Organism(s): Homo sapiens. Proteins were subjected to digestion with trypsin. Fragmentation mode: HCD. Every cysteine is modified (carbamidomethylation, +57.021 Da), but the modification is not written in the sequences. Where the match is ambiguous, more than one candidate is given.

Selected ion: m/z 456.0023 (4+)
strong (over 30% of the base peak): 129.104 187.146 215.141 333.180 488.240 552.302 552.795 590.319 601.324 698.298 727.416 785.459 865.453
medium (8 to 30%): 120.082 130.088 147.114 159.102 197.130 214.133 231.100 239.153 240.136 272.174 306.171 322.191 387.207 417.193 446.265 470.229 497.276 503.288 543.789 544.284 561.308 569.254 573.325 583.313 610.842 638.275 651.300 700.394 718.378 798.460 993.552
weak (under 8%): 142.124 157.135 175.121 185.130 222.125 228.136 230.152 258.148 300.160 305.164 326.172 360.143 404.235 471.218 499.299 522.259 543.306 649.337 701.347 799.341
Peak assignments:
- 147.114: y1 +K
- 333.180: y3 +GE
- 446.265: y4 +I
- 503.288: y5 +G
- 590.319: y6 +S
- 718.378: y7 +Q
- 865.453: y8 +F
- 993.552: y9 +K
- 497.276: y9^2+
- 561.308: y10^2+ +Q
- 610.842: y11^2+ +V
- 230.152: b2 +KT
- 488.240: b4 +EE
- 601.324: b5 +I
- 700.394: b6 +V
- 129.104: y1-18
- 130.088: y1-17
- 258.148: y2-18
- 701.347: y7-17
- 552.302: y10-18^2+
- 552.795: y10-17^2+
- 470.229: b4-18
- 471.218: b4-17
- 583.313: b5-18
- 543.306: b9-18^2+
- 228.136: internal VQ
- 231.100: internal TE
- 300.160: internal IGE
- 360.143: internal TEE
- 404.235: internal QKF
- 120.082: F immonium
Best candidate: KTEEIVQKFQSGIGEK, probability 99%
Mods: none
Monoisotopic mass: 1819.9680 Da
Bonds covered: 12 of 15
From protein: Peroxisomal carnitine O-octanoyltransferase (CROT, Q9UKG9)
Position in protein: 50-65
Stretches of unproven order: K1-T2, G14-E15